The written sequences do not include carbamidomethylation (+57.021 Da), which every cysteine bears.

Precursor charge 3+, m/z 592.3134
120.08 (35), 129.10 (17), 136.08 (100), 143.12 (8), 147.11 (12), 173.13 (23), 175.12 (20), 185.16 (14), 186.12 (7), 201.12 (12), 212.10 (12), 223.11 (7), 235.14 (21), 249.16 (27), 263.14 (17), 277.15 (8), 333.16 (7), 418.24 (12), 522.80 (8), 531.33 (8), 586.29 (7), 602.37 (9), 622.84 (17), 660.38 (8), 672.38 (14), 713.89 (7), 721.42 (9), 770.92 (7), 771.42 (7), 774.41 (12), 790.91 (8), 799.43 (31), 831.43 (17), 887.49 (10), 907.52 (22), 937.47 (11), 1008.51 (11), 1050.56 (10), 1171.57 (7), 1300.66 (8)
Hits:
  IGNM[Oxidation]VAELRDWVISR | 0.90
Monoisotopic mass: 1773.9196 Da
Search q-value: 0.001
Precursor neutral mass: 1773.918 Da
Ions assigned: 175.12 y1 +R, 660.38 y5, 522.80 y8++ +LRD, 622.84 y10++ +AE, 672.38 y11++ +V, 831.43 y14++ +GNM[Oxidation], 799.43 y14-CH4SO++, 143.12 a2
Apparently also in the isolation window: FPNVFYAGDYAIKDR, charge 3, m/z 592.63; its peaks: 418.24 y3, 531.33 y4, 602.37 y5, 1008.51 y9, 1171.57 y10

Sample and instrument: Sample conditions: organism: Metallosphaera javensis and Candidatus Micrarchaeota ARM-1; material: whole cells; treatment: co-culture with symbiont ARM-1. Proteolysis: trypsin. Recorded with HCD fragmentation (instrument: Orbitrap Exploris 480).